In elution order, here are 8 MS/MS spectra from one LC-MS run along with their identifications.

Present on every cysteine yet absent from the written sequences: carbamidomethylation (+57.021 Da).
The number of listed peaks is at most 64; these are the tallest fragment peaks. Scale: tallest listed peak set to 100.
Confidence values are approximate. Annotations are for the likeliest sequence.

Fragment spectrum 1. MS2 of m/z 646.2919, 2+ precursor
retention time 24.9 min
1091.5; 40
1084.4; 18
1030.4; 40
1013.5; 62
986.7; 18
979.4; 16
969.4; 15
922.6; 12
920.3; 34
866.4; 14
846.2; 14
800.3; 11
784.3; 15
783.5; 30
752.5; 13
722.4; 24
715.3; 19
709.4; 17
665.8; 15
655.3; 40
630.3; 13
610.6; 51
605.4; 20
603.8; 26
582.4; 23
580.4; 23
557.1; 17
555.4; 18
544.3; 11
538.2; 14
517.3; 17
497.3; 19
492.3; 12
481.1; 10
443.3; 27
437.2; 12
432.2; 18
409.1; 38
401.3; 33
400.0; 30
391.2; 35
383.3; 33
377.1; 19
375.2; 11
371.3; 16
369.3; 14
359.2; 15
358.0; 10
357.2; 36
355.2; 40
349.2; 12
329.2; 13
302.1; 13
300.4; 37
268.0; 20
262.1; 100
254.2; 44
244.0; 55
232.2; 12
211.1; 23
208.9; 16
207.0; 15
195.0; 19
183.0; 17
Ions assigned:
262.1  y2
355.2  b4-NH3
1091.5  y9
1030.4  b9
655.3  y5
920.3  y7
377.1  y3
800.3  b7
Matches:
1. SIGNHQYDDSR (very strong)
Modified residues: none; Calculated monoisotopic mass: 1290.5589 Da; Precursor error: +8.0 ppm

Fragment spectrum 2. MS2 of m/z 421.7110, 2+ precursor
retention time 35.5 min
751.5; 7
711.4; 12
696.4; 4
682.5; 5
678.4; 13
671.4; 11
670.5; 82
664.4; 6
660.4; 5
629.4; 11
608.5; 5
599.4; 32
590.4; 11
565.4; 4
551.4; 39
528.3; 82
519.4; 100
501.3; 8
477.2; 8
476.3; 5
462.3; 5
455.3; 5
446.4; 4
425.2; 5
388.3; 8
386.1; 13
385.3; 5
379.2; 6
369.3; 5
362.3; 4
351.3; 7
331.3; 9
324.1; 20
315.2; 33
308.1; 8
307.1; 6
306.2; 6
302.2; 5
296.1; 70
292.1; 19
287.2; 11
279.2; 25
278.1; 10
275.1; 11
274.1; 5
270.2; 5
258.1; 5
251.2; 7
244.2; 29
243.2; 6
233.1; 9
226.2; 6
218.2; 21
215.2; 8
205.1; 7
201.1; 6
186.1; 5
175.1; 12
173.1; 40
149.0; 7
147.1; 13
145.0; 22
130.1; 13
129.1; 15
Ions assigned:
519.4  y5
296.1  a2
218.2  y2
324.1  b2
129.1  y1-H2O
678.4  b6-H2O
147.1  y1
331.3  y3
501.3  y5-H2O
664.4  y6-H2O
306.2  b2-H2O
682.5  y6
425.2  b3
696.4  b6
Matches:
1. CYTSIAK (very strong)
Modified residues: only the fixed ones; Calculated monoisotopic mass: 841.4004 Da; Precursor error: +8.4 ppm

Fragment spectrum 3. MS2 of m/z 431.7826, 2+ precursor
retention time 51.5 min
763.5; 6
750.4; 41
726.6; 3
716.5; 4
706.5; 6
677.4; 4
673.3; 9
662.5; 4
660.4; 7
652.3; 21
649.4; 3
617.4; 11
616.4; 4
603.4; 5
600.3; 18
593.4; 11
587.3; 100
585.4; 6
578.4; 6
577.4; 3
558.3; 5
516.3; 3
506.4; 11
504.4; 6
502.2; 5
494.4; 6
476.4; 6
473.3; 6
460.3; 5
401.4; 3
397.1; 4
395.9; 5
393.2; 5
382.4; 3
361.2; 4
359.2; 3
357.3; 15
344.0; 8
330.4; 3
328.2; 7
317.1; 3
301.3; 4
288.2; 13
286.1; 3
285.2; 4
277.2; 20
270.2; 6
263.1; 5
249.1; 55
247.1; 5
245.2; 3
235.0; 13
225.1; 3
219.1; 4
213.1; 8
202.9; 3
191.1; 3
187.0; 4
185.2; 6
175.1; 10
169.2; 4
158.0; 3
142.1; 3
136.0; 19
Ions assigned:
357.3  y3
506.4  b5
593.4  y5
763.5  y7
585.4  b6-H2O
494.4  y4
270.2  b3
706.5  y6
603.4  b6
716.5  b7
Matches:
1. VGLVHPLK (strong)
Modified residues: none; Calculated monoisotopic mass: 861.5436 Da; Precursor error: +8.1 ppm

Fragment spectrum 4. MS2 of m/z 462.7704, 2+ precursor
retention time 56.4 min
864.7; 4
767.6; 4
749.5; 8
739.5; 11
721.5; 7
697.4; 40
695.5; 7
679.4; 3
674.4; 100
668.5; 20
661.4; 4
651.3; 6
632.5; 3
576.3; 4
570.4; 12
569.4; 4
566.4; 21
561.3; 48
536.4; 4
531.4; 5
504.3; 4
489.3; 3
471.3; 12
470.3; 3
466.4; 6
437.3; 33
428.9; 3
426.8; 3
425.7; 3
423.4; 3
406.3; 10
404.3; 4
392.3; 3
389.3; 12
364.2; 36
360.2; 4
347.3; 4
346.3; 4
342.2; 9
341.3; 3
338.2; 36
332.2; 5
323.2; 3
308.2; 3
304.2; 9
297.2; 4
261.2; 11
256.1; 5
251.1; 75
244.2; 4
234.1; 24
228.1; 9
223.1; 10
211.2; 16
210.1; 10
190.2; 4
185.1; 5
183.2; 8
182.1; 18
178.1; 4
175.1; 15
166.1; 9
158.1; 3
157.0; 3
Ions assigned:
674.4  y6
251.1  b2
561.3  y5
338.2  y6++
364.2  b3
234.1  b2-NH3
211.2  b4++
175.1  y1
389.3  y3
406.3  y7++
223.1  a2
346.3  b3-H2O
504.3  y4
536.4  b5
158.1  y1-NH3
Matches:
1. IHLGDTIR (very strong)
Modified residues: none; Calculated monoisotopic mass: 923.5189 Da; Precursor error: +8.0 ppm

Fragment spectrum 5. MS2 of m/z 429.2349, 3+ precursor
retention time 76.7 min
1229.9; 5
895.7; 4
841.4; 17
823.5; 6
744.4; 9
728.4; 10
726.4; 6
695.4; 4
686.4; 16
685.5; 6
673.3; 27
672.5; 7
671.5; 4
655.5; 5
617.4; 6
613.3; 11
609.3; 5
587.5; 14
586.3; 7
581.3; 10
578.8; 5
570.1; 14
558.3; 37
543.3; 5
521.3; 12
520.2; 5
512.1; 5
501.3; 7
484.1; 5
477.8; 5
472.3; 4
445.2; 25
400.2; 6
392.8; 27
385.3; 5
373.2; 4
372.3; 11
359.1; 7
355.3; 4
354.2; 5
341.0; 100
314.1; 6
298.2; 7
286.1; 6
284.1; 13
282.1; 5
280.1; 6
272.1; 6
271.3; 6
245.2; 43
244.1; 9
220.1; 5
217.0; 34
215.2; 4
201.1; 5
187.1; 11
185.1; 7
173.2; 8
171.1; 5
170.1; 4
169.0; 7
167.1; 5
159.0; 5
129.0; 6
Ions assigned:
245.2  b2
558.3  y5
217.0  a2
673.3  y6
445.2  b4
841.4  y8
570.1  y11++ or b11++
521.3  y10++
613.3  b6
372.3  y3
728.4  b7
744.4  y7
244.1  y2
501.3  y4
298.2  b6-H2O++
823.5  y8-H2O
314.1  b3-H2O
726.4  y7-H2O
477.8  y9++
354.2  y3-H2O
Matches:
1. FPSLPADGEKPK (very strong)
Modified residues: none; Calculated monoisotopic mass: 1284.6714 Da; Precursor error: +8.9 ppm

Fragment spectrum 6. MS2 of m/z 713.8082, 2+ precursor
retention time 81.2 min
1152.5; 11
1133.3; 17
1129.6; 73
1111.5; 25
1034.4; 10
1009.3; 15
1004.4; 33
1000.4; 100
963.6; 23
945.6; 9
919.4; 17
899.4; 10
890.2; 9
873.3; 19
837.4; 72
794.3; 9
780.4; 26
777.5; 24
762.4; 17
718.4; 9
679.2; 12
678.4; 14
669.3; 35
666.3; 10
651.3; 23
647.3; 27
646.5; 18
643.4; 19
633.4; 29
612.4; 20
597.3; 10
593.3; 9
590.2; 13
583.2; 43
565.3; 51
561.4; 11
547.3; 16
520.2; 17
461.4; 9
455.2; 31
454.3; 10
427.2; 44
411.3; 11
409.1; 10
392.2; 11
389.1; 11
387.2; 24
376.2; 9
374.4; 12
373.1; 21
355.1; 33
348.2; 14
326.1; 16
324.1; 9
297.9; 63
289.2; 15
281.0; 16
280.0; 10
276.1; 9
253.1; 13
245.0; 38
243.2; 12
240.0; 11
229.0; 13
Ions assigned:
1000.4  y8
1129.6  y9
837.4  y7
297.9  b2
565.3  y9++
427.2  b3
1004.4  b8-H2O
633.4  y5
647.3  b5
780.4  y6
1111.5  y9-H2O
387.2  y3-H2O
520.2  y4
762.4  y6-H2O
590.2  b4
280.0  b2-H2O
409.1  b3-H2O
276.1  y2
794.3  b6
Matches:
1. CHEYGFLDEEK (very strong)
Modified residues: only the fixed ones; Calculated monoisotopic mass: 1425.5871 Da; Precursor error: +10.3 ppm

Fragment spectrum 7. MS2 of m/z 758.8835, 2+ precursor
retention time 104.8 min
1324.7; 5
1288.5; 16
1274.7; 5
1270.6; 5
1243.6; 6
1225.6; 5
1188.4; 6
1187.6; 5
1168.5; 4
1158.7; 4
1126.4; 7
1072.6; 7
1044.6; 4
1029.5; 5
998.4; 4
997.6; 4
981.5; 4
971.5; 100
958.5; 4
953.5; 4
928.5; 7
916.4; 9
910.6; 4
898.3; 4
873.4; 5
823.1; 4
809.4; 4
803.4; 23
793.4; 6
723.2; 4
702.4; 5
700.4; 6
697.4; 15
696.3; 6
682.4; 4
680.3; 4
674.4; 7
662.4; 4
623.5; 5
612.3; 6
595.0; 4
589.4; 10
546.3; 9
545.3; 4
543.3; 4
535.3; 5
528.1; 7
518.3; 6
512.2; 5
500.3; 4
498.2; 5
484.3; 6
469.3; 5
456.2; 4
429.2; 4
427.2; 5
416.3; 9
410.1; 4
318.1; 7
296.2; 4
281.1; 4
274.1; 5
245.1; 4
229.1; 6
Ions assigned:
971.5  y9
803.4  y7
1288.5  y12
697.4  b7-NH3
589.4  y5
546.3  b5
1072.6  y10
528.1  b5-H2O
928.5  b9
229.1  b2
696.3  b7-H2O
1243.6  b12
274.1  y2
1270.6  y12-H2O
702.4  y6
1225.6  b12-H2O
1324.7  b13-H2O
1187.6  y11
427.2  b4-H2O
953.5  y9-H2O
500.3  y4-H2O
981.5  b10-H2O
Matches:
1. VETDTPATLAEDVR (very strong)
Modified residues: none; Calculated monoisotopic mass: 1515.7417 Da; Precursor error: +7.1 ppm

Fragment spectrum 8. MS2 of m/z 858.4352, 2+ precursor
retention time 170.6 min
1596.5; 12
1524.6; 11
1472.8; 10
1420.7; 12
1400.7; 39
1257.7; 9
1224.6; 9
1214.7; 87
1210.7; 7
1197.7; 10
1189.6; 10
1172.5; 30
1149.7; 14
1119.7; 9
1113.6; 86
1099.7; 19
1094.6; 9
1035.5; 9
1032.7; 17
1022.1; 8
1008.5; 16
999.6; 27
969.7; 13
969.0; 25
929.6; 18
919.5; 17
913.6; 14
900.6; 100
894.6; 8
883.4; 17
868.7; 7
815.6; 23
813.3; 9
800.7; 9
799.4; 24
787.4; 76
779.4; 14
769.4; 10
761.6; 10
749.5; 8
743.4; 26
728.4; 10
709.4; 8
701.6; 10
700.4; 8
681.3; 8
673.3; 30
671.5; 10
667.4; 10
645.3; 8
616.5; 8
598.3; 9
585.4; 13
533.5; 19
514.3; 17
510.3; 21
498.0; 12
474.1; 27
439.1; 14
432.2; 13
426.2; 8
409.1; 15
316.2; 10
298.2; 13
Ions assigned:
900.6  y7
1214.7  y10
1113.6  y9
787.4  y6
1400.7  y11
673.3  y5
999.6  y8
799.4  b7-NH3
510.3  y4
929.6  b8
883.4  y7-NH3
298.2  b3-H2O
585.4  b5-H2O
316.2  b3
1189.6  b10-NH3
769.4  y6-H2O
1197.7  y10-NH3
700.4  b6-NH3
Matches:
1. APFWTNVLNYTYAR (very strong)
Modified residues: none; Calculated monoisotopic mass: 1714.8467 Da; Precursor error: +5.3 ppm

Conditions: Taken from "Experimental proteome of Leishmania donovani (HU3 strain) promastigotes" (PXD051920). Origin (species): Leishmania donovani. Recorded for this sample: strain: HU3; material: promastigote cells; time: mid-logarithmic growth phase; medium: RPMI with 10% fetal bovine serum and hemin. Enzyme: trypsin. Mass spectrometer used: LTQ Orbitrap Velos. Fragment m/z values are accurate only to about 0.5.